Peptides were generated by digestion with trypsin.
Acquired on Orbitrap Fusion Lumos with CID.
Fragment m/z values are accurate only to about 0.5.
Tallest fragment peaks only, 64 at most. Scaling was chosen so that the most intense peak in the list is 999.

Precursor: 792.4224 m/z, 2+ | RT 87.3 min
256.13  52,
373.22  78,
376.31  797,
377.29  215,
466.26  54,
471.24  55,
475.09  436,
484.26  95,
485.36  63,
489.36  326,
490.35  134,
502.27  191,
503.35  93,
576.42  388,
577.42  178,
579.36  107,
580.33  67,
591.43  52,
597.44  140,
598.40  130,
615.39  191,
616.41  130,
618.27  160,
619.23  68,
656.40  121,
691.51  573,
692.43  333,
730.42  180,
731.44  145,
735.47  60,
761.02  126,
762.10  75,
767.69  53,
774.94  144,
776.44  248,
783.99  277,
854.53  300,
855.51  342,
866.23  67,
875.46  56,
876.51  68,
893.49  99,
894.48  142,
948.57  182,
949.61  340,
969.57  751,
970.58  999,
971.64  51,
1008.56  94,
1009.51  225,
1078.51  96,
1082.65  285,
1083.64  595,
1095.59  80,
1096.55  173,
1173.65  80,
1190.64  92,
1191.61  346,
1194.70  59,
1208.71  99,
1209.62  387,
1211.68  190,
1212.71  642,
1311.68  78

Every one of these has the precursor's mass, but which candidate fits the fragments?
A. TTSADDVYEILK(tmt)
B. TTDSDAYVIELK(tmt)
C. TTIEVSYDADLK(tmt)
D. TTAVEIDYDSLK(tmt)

(D)

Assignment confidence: confident, 99%
What each peak is:
y1: 376.31
y6: 969.57
y4: 691.51
y3: 576.42
y4 13C: 692.43
y2: 489.36
y5: 854.53
y7: 1082.65
y1 13C: 377.29
b6: 615.39
b5: 502.27
y8: 1211.68
b7: 730.42
y3 13C: 577.42
b6-H2O or y8-H2O 2+: 597.44
y2 13C: 490.35
b8: 893.49
b11: 1208.71
b5-H2O: 484.26
b9: 1008.56
b11-H2O: 1190.64
b10: 1095.59
b4: 373.22
b8-NH3: 876.51
y8-NH3: 1194.70
b8-H2O: 875.46
y2-H2O: 471.24
b3-H2O: 256.13